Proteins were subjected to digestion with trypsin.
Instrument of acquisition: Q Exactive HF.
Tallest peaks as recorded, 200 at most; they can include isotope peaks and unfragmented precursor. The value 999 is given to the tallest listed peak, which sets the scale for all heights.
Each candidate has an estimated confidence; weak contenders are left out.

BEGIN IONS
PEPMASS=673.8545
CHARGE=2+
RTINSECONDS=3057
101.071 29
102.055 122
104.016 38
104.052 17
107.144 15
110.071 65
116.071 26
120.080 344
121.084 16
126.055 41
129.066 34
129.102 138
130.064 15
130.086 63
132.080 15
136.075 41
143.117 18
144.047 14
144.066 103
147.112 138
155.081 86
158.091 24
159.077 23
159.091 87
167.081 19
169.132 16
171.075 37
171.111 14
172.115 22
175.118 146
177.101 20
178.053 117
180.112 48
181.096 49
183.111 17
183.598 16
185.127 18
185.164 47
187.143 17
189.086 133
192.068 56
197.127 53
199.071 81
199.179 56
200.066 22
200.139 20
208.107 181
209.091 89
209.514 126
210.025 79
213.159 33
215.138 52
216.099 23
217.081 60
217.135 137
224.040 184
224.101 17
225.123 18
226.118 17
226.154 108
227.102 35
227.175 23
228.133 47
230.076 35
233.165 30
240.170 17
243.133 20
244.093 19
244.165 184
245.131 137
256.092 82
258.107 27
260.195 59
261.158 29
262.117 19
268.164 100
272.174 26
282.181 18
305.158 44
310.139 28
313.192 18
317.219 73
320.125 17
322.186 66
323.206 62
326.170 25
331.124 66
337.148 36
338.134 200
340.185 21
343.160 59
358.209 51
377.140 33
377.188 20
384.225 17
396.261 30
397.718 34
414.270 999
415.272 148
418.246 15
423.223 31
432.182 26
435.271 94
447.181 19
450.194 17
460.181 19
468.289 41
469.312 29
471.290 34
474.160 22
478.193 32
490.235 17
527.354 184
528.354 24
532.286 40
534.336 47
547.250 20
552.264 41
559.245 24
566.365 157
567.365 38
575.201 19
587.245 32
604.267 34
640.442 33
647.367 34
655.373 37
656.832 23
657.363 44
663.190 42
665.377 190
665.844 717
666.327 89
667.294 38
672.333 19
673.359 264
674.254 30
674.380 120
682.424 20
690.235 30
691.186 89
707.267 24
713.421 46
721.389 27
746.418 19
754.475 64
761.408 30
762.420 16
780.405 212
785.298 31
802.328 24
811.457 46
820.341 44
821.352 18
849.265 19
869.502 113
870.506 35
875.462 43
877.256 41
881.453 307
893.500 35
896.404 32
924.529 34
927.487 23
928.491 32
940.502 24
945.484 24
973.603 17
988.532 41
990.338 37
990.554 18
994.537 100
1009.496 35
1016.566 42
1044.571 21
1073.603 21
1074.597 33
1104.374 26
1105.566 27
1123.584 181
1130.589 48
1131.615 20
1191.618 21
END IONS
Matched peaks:
120.080	F immonium
121.084	F immonium iso1
129.102	y1-H2O
130.086	y1-NH3
147.112	y1
189.086	a2
199.071	b2-H2O
216.099	internal TGG
217.081	b2
256.092	b3-H2O
260.195	y2
262.117	internal GGF
268.164	internal IPG
317.219	y3
320.125	internal GFD
331.124	b4
343.160	internal DNI
396.261	y4-H2O
414.270	y4
415.272	y4 iso1
450.194	a5
460.181	b5-H2O
478.193	b5
527.354	y5
528.354	y5 iso1
575.201	b6-H2O
640.442	y6
690.235	b7-NH3
707.267	b7
754.475	y7
802.328	b8-H2O
820.341	b8
869.502	y8
870.506	y8 iso1
1016.566	y9
1073.603	y10
Sequence: DTGGFDNIIPGLK
Match probability: 0.99
Elemental formula: C60H95N15O20 | Error: +4.9 ppm | Intensity explained: 29% | Backbone bonds with an ion: 11 of 12 | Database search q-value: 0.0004 | Observed mass: 1345.694 Da | Order taken from the database: D1-T2
Likely also present: QPELTDMVIFR, charge 2, m/z 674.85; its peaks: y1 175.118, b2 226.118, y2 322.186, y3 435.271, y4 534.336, y5 665.377, y6 780.405, y7 881.453, y8 994.537, y9 1123.584